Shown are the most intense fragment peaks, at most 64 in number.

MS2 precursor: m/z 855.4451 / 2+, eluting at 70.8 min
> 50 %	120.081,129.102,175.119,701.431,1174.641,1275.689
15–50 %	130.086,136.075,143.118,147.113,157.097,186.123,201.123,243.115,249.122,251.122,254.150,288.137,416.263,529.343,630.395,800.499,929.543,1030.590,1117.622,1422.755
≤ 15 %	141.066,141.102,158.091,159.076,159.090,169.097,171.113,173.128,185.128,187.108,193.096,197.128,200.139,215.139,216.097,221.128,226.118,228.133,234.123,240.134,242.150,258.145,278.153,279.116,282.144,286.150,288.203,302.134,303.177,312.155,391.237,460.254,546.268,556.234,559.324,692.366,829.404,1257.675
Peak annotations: y1 +R (175.119), y2 +Q (303.177), y3 +L (416.263), y4 +L (529.343), y5 +T (630.395), y6 +A (701.431), y7 +V (800.499), y8 +E (929.543), y9 +T (1030.590), y10 +S (1117.622), y11 +G (1174.641), y12 +T (1275.689), y13 +F (1422.755), b2 +GV (157.097), b3 +M (288.137), y1-17 (158.091), y2-17 (286.150), y12-18 (1257.675), a2 (129.102), internal TG-18 (141.066), internal VA-28 (143.118), internal TG (159.076), internal VA (171.113), internal TL-18 (197.128), internal TL (215.139), internal FT-28 (221.128), internal LQ (242.150), internal FT (249.122), internal MF-28 (251.122), internal MF (279.116), F immonium (120.081)
Putative IDs:
  GVMFTGSTEVATLLQR - very strong
Modifications: none
Elemental formula: C74H124N20O24S
Calculated monoisotopic mass: 1708.8818 Da
Error: -3.6 ppm
Explained intensity: 69%
Source protein: Bifunctional protein PutA (putA, P09546)
Protein positions: 850-865
Residues the ladder does not order: G1-V2

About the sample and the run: The sample under study is from Escherichia coli. The digest was prepared with trypsin. Instrument = Q Exactive; fragmentation = HCD.